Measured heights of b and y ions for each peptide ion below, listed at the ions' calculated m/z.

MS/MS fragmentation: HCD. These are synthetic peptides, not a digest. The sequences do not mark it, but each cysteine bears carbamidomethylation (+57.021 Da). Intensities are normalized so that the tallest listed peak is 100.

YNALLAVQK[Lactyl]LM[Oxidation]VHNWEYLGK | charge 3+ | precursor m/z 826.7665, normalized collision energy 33
147.113	21	y1
204.134	37	y2
278.114	100	b2
317.218	26	y3
349.151	93	b3
462.235	17	b4
480.282	24	y4
609.324	9	y5
703.350	5	y11^2+
867.438	12	y13^2+
909.446	30	y7
916.972	5	y14^2+
952.490	22	y15^2+
1009.032	11	y16^2+
1046.505	28	y8
1145.574	10	y9
1292.609	16	y10
1405.693	9	y11
1605.809	7	y12

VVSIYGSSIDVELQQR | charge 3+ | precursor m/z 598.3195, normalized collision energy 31
175.119	100	y1
199.144	19	b2
272.664	3	y4^2+
303.178	15	y2
431.236	11	y3
444.233	6	y7^2+
544.320	15	y4
562.324	3	b5
616.318	2	y11^2+
619.345	3	b6
673.363	37	y5
706.377	3	b7
772.431	13	y6
793.409	2	b8
887.458	24	y7
1000.542	9	y8
1021.520	12	b10
1087.574	1	y9
1231.628	2	y11

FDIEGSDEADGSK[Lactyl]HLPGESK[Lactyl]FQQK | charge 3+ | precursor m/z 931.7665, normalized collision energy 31
147.113	6	y1
263.103	78	b2
275.171	10	y2
376.187	37	b3
403.230	4	y3
419.227	2	y6^2+
505.229	15	b4
512.259	1	y8^2+
550.298	14	y4
560.785	5	y9^2+
562.251	4	b5
617.327	1	y10^2+
649.283	3	b6
750.414	11	y5
785.915	9	y12^2+
829.431	5	y13^2+
837.446	10	y6
857.942	34	y14^2+
893.352	1	b8
914.405	2	b17^2+
915.455	11	y15^2+
950.974	11	y16^2+
966.489	8	y7
978.927	2	b18^2+
1015.495	9	y17^2+
1022.443	1	b19^2+
1023.511	7	y8
1073.008	4	y18^2+
1079.416	2	b10
1116.524	8	y19^2+
1120.563	100	y9
1145.035	54	y20^2+
1209.556	33	y21^2+
1233.647	11	y10
1266.098	1	y22^2+
1323.612	5	y23^2+
1324.093	8	b23^2+
1370.706	3	y11
1570.822	1	y12
1673.729	1	b15
1714.876	2	y14

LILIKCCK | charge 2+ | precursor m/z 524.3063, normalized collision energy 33
147.113	1	y1
227.175	41	b2
298.138	1	y4^2+
307.143	1	y2
340.259	1	b3
354.680	18	y5^2+
411.222	3	y6^2+
708.353	100	y5
741.469	1	b6
821.437	43	y6
934.521	8	y7

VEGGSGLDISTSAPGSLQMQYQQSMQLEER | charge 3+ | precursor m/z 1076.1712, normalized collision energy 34
175.119	99	y1
304.162	89	y2
433.204	67	y3
487.215	20	b6
546.288	53	y4
674.347	100	y5
715.326	25	b8
805.387	22	y6
892.419	55	y7
1020.478	59	y8
1026.978	73	y17^2+
1148.536	39	y9
1311.600	67	y10
1439.658	75	y11
1570.699	35	y12

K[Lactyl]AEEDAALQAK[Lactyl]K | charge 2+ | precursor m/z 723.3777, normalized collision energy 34
147.113	54	y1
272.160	71	b2
347.229	50	y2
401.203	58	b3
418.266	56	y3
546.325	34	y4
659.409	30	y5
730.446	53	y6
801.483	32	y7
916.510	38	y8
1045.552	34	y9
1174.595	100	y10
1245.632	55	y11